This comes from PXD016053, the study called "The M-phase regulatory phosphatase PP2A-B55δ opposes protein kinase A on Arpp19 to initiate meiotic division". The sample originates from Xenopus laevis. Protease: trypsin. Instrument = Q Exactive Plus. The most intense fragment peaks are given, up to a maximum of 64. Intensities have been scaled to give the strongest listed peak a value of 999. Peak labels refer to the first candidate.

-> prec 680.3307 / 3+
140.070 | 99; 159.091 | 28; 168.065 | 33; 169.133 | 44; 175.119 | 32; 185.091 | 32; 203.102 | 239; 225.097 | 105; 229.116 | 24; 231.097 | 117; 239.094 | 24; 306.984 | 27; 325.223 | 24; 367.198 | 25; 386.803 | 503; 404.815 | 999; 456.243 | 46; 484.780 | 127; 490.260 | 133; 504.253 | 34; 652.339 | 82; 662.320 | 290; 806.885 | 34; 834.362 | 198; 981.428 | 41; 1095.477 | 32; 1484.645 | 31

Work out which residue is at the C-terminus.
Residue: arginine (R).

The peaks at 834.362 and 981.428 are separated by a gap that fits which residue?
The gap equals 147.066 and corresponds to phenylalanine (F), which has a residue mass of 147.068.

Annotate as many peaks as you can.
175.119 -> y1 | 490.260 -> y4 | 662.320 -> y6 | 834.362 -> y8 | 981.428 -> y9 | 1095.477 -> y10 | 1484.645 -> y13 | 806.885 -> y14++ | 231.097 -> b2 | 203.102 -> a2 | 325.223 -> PVK internal

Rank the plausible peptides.
1) TEPVKLEFNFGDGDVSER: 99%